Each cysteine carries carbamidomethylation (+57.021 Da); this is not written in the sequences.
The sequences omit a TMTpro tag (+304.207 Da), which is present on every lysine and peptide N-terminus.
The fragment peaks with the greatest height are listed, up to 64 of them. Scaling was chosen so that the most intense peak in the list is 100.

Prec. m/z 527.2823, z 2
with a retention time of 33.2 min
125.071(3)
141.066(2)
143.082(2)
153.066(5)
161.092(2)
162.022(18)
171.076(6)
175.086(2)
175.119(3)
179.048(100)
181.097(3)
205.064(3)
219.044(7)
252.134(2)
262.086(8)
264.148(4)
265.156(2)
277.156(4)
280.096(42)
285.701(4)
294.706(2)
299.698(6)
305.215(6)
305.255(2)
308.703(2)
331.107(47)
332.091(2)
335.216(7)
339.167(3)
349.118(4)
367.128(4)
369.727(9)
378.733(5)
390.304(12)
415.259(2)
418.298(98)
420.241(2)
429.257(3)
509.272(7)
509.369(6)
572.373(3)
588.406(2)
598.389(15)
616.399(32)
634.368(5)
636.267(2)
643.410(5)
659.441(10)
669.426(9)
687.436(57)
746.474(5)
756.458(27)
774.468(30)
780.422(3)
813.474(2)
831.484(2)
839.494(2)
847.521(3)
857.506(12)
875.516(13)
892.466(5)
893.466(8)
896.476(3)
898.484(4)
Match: LPTASTC (98%)
Precursor error: +0.3 ppm
Bonds covered: 5 of 6
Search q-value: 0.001
Protein's organism: Mus musculus
Termini: one end was not made by the enzyme
Residues whose order the peaks leave open: P2-T3
Peaks accounted for:
125.071(3) "none"
141.066(2) "none"
143.082(2) "none"
153.066(5) "none"
161.092(2) "none"
162.022(18) "none"
171.076(6) "none"
175.086(2) "none"
175.119(3) "none"
179.048(100) "y1"
181.097(3) "none"
205.064(3) "none"
219.044(7) "none"
252.134(2) "none"
262.086(8) "y2-H2O"
264.148(4) "none"
265.156(2) "none"
277.156(4) "none"
280.096(42) "y2"
285.701(4) "none"
294.706(2) "none"
299.698(6) "none"
305.215(6) "cleaved tag"
305.255(2) "none"
308.703(2) "none"
331.107(47) "none"
332.091(2) "none"
335.216(7) "none"
339.167(3) "none"
349.118(4) "y3-H2O"
367.128(4) "y3"
369.727(9) "none"
378.733(5) "none"
390.304(12) "a1"
415.259(2) "none"
418.298(98) "b1"
420.241(2) "none"
429.257(3) "none"
509.272(7) "none"
509.369(6) "none"
572.373(3) "none"
588.406(2) "a3"
598.389(15) "b3-H2O"
616.399(32) "b3"
634.368(5) "none"
636.267(2) "y6"
643.410(5) "none"
659.441(10) "a4"
669.426(9) "b4-H2O"
687.436(57) "b4"
746.474(5) "a5"
756.458(27) "b5-H2O"
774.468(30) "b5"
780.422(3) "none"
813.474(2) "none"
831.484(2) "none"
839.494(2) "none"
847.521(3) "a6"
857.506(12) "b6-H2O"
875.516(13) "b6"
892.466(5) "none"
893.466(8) "none"
896.476(3) "none"
898.484(4) "none"

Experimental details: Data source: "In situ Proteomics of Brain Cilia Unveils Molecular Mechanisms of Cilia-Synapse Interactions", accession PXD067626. Sample organism: Mus musculus. Sample conditions: extract: streptavidin-enriched biotinylated proteins; fraction: fraction 5. Proteolysis was carried out with trypsin. Fragment ions were generated by HCD.